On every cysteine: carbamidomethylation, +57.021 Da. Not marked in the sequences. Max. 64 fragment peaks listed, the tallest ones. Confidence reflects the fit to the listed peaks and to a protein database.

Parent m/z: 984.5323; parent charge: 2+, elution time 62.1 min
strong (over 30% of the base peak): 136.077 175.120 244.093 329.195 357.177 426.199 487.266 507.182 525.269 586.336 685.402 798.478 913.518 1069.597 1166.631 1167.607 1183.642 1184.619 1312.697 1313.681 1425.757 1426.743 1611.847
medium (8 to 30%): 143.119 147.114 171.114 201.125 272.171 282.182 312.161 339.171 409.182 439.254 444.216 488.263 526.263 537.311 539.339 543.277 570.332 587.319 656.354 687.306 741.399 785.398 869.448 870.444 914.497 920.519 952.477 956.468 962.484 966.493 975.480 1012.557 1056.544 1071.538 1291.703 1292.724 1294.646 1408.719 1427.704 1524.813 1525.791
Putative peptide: DQLSVLENGVDIVVGTPGR
Assignment confidence: secure
Mods: none
Elemental formula: C84H142N24O30
Calculated monoisotopic mass: 1967.0324 Da
Explained intensity: 60%
Bond coverage: 15 of 18
Neutral mass: 1967.050 Da
Order taken from the database: D1-Q2, G15-T16, P17-G18
Fragment annotation:
175.120 → y(1)
201.125 → int LS
244.093 → b(2)
312.161 → y(3)-NH3
329.195 → y(3)
339.171 → b(3)-H2O
357.177 → b(3)
426.199 → b(4)-H2O
444.216 → b(4)
487.266 → y(5)
525.269 → b(5)-H2O
543.277 → b(5)
586.336 → y(6)
656.354 → b(6)
685.402 → y(7)
785.398 → b(7)
798.478 → y(8)
913.518 → y(9)
956.468 → b(9)
1069.597 → y(11)
1166.631 → y(12)-NH3
1183.642 → y(12)
1312.697 → y(13)
1408.719 → y(14)-NH3
1425.757 → y(14)
1524.813 → y(15)
1611.847 → y(16)

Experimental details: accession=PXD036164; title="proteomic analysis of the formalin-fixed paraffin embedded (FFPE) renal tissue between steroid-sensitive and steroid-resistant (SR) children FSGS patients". This sample is of Homo sapiens origin. Experimental condition: material: kidney biopsy, formalin-fixed paraffin-embedded; clinical group: focal segmental glomerulosclerosis (children). Digested with trypsin. The instrument was Q Exactive HF, and the fragmentation method was HCD.